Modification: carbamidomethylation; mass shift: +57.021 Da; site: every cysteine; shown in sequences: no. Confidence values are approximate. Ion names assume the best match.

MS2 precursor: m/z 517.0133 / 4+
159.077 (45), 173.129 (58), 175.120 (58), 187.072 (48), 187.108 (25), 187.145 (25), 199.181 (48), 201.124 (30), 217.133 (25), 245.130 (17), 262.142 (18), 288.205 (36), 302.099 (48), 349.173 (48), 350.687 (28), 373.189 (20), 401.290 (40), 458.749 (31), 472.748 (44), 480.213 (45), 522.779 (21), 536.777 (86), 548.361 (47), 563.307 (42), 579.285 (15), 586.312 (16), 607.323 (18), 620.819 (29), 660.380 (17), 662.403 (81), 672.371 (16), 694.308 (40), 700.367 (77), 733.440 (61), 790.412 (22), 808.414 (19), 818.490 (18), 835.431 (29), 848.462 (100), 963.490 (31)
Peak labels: 262.142 (y2), 349.173 (y3), 480.213 (y4), 579.285 (y5), 694.308 (y6), 563.307 (b4), 700.367 (b5), 350.687 (b5++), 472.748 (b7++), 536.777 (b8++), 586.312 (b9++), 620.819 (b10-H2O++), 672.371 (a5), 373.189 (int. PFQ)
Candidate: (+42.01)-RLNHHPFQVSIDVMSDK
Match confidence: moderate, 80%
Could also be: none
Measured neutral mass: 2064.024 Da

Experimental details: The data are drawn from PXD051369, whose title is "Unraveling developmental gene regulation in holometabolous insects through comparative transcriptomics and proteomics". The sample was prepared from Bombyx mori. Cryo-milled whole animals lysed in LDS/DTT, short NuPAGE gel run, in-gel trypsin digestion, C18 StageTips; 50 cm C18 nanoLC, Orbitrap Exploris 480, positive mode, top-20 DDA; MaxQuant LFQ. The sample: material: whole animal; time: pupa, day 3 post-pupation; stage: pupa. The peptides result from digestion with trypsin. Spectra from Orbitrap Exploris 480, fragmentation method HCD.